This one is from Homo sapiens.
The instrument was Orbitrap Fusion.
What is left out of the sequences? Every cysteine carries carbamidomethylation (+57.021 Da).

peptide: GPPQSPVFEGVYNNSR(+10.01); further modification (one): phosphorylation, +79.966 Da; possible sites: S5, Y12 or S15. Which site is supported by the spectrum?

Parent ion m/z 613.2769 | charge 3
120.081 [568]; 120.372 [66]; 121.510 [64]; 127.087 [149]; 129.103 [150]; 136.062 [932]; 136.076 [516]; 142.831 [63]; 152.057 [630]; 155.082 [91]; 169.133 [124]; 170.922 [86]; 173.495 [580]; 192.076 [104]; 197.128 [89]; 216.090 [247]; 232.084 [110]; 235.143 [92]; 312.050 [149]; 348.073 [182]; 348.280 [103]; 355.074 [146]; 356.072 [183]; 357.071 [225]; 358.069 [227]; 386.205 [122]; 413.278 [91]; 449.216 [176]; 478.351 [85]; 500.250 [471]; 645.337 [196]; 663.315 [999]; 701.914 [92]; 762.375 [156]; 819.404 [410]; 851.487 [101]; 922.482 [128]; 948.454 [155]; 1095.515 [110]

Answer: S5 (GPPQS(+79.97)PVFEGVYNNSR(+10.01)). Compatible with y5 at 663.315, y6 at 762.375 and y7 at 819.404: S5. Not compatible: Y12. ion(s): y4 at 500.250, y5 at 663.315 and y7 at 819.404 | fits: S5 | does not fit: S15.

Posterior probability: 99%
What each peak is: {"386.21": "y3", "500.25": "y4", "663.32": "y5", "762.38": "y6", "819.40": "y7", "948.45": "y8", "1095.52": "y9", "155.08": "b2", "449.22": "b5-H3PO4", "645.34": "b7-H3PO4", "127.09": "a2", "169.13": "int(PV-CO)", "197.13": "int(PV)", "120.08": "immonium F", "136.08": "immonium Y"}